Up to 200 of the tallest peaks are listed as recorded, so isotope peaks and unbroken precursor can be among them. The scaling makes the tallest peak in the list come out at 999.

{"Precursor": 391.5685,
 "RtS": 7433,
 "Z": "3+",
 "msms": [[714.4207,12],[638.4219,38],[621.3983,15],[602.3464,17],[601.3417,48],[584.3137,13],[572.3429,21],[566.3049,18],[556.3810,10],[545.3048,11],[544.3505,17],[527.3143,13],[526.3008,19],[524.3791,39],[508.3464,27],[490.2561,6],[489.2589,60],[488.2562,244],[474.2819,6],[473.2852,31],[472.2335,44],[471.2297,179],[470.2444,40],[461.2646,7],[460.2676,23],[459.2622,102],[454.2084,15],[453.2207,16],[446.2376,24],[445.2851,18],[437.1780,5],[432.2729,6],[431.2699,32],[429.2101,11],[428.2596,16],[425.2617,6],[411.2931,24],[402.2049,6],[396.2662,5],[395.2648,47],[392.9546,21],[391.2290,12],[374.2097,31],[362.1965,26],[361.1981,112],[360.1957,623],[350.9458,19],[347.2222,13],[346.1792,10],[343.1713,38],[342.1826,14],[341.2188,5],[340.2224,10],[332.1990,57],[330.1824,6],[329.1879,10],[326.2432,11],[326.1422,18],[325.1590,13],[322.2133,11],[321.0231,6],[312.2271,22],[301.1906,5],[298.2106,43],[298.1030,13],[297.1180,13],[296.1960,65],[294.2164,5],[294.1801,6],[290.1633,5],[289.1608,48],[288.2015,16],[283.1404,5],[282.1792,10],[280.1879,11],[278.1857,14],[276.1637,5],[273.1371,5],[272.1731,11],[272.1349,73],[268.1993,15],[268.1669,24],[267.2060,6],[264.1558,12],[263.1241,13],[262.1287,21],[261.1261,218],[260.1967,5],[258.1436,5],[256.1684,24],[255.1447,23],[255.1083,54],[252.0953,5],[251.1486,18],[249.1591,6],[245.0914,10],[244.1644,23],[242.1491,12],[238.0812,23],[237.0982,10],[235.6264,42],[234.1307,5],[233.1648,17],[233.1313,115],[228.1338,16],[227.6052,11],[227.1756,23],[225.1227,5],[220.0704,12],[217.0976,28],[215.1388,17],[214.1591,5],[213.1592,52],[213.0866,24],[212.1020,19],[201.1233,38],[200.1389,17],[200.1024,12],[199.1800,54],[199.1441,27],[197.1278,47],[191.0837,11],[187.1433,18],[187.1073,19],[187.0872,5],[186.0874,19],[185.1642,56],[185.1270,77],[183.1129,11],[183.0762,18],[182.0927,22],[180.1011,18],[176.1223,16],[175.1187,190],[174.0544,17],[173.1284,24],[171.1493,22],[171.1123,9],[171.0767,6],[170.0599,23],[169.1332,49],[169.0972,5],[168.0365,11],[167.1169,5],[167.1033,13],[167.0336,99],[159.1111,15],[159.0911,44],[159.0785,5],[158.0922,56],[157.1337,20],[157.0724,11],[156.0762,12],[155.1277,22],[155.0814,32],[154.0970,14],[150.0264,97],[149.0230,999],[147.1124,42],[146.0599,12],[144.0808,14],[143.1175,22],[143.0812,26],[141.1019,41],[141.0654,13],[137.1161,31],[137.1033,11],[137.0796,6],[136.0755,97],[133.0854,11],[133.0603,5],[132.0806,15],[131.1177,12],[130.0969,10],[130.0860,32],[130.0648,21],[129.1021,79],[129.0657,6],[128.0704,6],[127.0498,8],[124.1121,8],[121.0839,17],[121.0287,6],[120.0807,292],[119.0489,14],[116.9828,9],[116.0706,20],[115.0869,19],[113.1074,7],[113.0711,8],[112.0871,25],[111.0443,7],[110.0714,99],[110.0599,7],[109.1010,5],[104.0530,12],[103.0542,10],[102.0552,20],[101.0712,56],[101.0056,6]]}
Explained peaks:
- y1, 175.1187
- y2, 289.1608
- y4, 488.2562
- y5, 601.3417
- y6, 714.4207
- b2, 261.1261
- b3, 360.1957
- b4, 459.2622
- b5, 572.3429
- y1-NH3, 158.0922
- y2-NH3, 272.1349
- y3-NH3, 343.1713
- y4-H2O, 470.2444
- y4-NH3, 471.2297
- y5-NH3, 584.3137
- b2-CH4SO, 197.1278
- b3-CH4SO, 296.1960
- b3-H2O, 342.1826
- b4-CH4SO, 395.2648
- b5-CH4SO, 508.3464
- a2, 233.1313
- a3, 332.1990
- a4, 431.2699
- a5, 544.3505
- int LVV, 312.2271
- int VLL, 326.2432
- Imm-Q, 101.0712
- Imm-M, 104.0530
- Imm-R-NH3, 112.0871
- y1 iso1, 176.1223
- b2 iso1, 262.1287
- y2-NH3 iso1, 273.1371
- y2 iso1, 290.1633
- b3 iso1, 361.1981
- b4-CH4SO iso1, 396.2662
- a4 iso1, 432.2729
- b4 iso1, 460.2676
- y4-NH3 iso1, 472.2335
- y4 iso1, 489.2589
- y5 iso1, 602.3464
Match: M[Oxidation]LVVLLQANR
How sure: near certain, 99%
Alternative assignments: -
Molecular formula: C51H93N15O14S; Calculated monoisotopic mass: 1171.6747 Da; Precursor mass error: +7.6 ppm; Explained intensity: 39%; Bonds covered: 7 of 9; Source protein: Annexin A5 (ANXA5, P08758); Species: Homo sapiens; Precursor neutral mass: 1171.684 Da; Order not shown by the fragments: M1-L2, Q7-A8

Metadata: Sample species: Homo sapiens. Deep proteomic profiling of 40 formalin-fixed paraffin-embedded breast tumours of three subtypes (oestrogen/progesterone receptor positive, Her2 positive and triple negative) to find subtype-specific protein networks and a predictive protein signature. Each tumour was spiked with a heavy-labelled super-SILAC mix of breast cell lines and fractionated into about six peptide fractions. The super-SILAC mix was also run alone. Conditions of this sample: material: breast tumour tissue (FFPE) spiked with super-SILAC mix. Protein cleavage by trypsin. The method of fragmentation was HCD.